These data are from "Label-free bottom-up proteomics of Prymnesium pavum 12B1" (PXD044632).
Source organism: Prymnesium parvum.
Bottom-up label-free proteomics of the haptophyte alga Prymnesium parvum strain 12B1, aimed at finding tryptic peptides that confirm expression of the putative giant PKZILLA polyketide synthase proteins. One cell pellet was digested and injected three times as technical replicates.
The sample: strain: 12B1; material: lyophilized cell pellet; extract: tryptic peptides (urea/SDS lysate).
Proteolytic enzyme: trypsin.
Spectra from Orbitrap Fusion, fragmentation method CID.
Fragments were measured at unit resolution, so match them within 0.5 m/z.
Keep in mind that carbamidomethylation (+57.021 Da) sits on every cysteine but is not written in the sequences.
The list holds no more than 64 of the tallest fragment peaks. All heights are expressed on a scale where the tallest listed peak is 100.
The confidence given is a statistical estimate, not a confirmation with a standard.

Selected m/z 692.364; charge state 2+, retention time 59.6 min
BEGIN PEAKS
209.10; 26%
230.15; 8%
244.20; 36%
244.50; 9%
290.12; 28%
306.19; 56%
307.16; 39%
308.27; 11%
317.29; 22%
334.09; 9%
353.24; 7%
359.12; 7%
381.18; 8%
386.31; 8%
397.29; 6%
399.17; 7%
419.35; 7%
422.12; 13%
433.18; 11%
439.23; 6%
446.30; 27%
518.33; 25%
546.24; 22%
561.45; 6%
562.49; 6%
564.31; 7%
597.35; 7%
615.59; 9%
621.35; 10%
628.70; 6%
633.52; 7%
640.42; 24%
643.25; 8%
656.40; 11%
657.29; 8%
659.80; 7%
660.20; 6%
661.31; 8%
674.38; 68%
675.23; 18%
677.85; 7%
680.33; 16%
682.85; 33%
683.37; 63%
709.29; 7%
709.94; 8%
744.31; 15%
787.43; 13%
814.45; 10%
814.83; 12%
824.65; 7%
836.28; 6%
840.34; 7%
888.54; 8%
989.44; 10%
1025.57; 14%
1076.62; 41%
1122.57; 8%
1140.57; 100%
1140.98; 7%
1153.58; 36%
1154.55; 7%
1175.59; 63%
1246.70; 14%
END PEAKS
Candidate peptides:
#1 HAVSTTFPALDPK, probability 99%
Modified residues: none | Chemical formula: C63H98N16O19 | Intensity explained: 42% | Cleavages seen: 9 of 12 | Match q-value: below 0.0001 | Species: Prymnesium parvum | Neutral mass: 1382.713 Da | Order not fixed by the main ion series: P8-L10, P12-K13
Interpreted peaks:
BEGIN PEAKS
209.10; 26% (b2+)
230.15; 8% (unassigned)
244.20; 36% (y2+)
244.50; 9% (unassigned)
290.12; 28% (b3-H2O+)
306.19; 56% (unassigned)
307.16; 39% (unassigned)
308.27; 11% (unassigned)
317.29; 22% (unassigned)
334.09; 9% (unassigned)
353.24; 7% (unassigned)
359.12; 7% (y3+)
381.18; 8% (unassigned)
386.31; 8% (unassigned)
397.29; 6% (unassigned)
399.17; 7% (unassigned)
419.35; 7% (unassigned)
422.12; 13% (unassigned)
433.18; 11% (unassigned)
439.23; 6% (unassigned)
446.30; 27% (unassigned)
518.33; 25% (unassigned)
546.24; 22% (unassigned)
561.45; 6% (unassigned)
562.49; 6% (unassigned)
564.31; 7% (unassigned)
597.35; 7% (b6+)
615.59; 9% (unassigned)
621.35; 10% (unassigned)
628.70; 6% (unassigned)
633.52; 7% (unassigned)
640.42; 24% (y6+)
643.25; 8% (unassigned)
656.40; 11% (unassigned)
657.29; 8% (unassigned)
659.80; 7% (unassigned)
660.20; 6% (unassigned)
661.31; 8% (unassigned)
674.38; 68% (unassigned)
675.23; 18% (unassigned)
677.85; 7% (unassigned)
680.33; 16% (unassigned)
682.85; 33% (unassigned)
683.37; 63% (prec-H2O++)
709.29; 7% (unassigned)
709.94; 8% (unassigned)
744.31; 15% (b7+)
787.43; 13% (y7+)
814.45; 10% (unassigned)
814.83; 12% (unassigned)
824.65; 7% (unassigned)
836.28; 6% (unassigned)
840.34; 7% (unassigned)
888.54; 8% (y8+)
989.44; 10% (y9+)
1025.57; 14% (b10+)
1076.62; 41% (y10+)
1122.57; 8% (b11-H2O+)
1140.57; 100% (b11+)
1140.98; 7% (unassigned)
1153.58; 36% (unassigned)
1154.55; 7% (unassigned)
1175.59; 63% (y11+)
1246.70; 14% (y12+)
END PEAKS